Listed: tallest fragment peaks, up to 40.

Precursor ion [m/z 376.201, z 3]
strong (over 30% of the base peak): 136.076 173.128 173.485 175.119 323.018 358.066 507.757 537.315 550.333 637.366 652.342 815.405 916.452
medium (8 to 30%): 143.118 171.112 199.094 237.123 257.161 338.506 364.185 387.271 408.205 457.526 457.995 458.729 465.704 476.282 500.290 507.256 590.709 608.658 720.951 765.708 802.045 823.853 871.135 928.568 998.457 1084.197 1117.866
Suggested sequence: IPTYDSFKR
Match probability: 0.99
Modified residues: none; Theoretical neutral mass: 1125.5819 Da; Intensity explained: 31%; Bonds covered: 6 of 8; Source protein: Uncharacterized protein (CHLRE_17g709700v5, A0A2K3CPH0); Protein positions: 167-175; Species: Chlamydomonas reinhardtii; Measured neutral mass: 1125.581 Da; Order not fixed by the main ion series: S6-K8
Assignments:
Imm-Y	136.076
y1	175.119
y8^3+	338.506
y6^2+	408.205
y7^2+	458.729
y8^2+	507.256
y4	537.315
y5	652.342
y6	815.405
y7	916.452

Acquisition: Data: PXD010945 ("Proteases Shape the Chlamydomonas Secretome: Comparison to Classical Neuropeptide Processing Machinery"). Sample: Chlamydomonas reinhardtii. The sample: material: soluble secretome of mating gametes; extract: SDS-PAGE gel slice, tryptic digest. Digest: trypsin. MS instrument: Orbitrap Fusion.